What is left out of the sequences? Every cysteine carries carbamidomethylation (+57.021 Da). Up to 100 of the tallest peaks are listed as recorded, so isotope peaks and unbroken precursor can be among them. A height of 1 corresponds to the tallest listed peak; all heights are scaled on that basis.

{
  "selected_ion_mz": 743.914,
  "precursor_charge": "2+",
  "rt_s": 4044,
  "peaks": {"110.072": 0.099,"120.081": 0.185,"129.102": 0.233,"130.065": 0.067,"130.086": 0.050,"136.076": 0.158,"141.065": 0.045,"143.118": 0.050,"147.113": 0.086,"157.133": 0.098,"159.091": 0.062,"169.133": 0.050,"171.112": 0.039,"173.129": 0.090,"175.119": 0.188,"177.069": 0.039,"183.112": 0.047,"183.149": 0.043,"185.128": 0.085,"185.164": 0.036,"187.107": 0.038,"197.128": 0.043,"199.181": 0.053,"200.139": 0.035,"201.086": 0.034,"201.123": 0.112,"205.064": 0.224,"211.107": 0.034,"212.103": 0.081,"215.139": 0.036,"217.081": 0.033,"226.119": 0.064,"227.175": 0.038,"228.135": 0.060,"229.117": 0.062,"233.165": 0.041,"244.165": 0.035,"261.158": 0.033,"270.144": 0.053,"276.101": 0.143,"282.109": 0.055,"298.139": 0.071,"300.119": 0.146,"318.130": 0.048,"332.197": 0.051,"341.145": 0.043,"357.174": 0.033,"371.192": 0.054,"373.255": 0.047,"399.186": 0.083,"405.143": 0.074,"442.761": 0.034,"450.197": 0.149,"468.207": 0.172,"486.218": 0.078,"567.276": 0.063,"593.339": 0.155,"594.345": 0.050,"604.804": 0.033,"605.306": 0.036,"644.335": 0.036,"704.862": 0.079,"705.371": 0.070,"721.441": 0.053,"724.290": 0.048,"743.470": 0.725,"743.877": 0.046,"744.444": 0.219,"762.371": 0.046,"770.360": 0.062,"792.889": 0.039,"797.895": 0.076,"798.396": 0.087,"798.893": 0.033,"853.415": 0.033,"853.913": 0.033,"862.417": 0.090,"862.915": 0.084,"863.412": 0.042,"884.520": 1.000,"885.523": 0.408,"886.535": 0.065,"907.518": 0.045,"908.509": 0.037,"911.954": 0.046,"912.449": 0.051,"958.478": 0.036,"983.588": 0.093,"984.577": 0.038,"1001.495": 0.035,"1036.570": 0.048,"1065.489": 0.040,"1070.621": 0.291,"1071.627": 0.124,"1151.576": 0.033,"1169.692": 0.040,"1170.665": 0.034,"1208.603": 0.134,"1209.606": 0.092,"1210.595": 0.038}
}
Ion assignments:
| m/z | ion |
|---|---|
| 175.119 | y1 |
| 217.081 | b2 |
| 300.119 | b3-18 |
| 318.130 | b3 |
| 371.192 | internal SVPS |
| 373.255 | y3 |
| 399.186 | b4-18 |
| 442.761 | y8^2 |
| 486.218 | b5-18 |
| 884.520 | y8 |
| 885.523 | y8 iso1 |
| 983.588 | y9 |
| 1070.621 | y10 |
| 1071.627 | y10 iso1 |
| 1169.692 | y11 |
Proposed sequence: ESTVSVPSVVEVVR
Estimated probability: 0.90
Modified residues: none
Elemental formula: C64H111N17O23
Calculated monoisotopic mass: 1485.8039 Da
Matched intensity: 29%
Observed mass: 1485.813 Da
Order not shown by the fragments: E1-S2, P7-E11
Apparently also in the isolation window: M(+15.99)GAEVEADSLGDEWKGYVVR [z=3] - b2 205.064, b3 276.101, b4 405.143, y5 593.339, y7 907.518, y9 1151.576, y10 1208.603

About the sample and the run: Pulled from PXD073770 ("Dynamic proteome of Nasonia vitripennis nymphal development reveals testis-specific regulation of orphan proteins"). The sample originates from Nasonia vitripennis. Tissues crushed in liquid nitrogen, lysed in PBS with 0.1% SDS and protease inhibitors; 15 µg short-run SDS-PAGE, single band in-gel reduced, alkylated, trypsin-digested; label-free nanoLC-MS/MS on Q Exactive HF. The protease used was trypsin. Acquisition instrument: Q Exactive HF.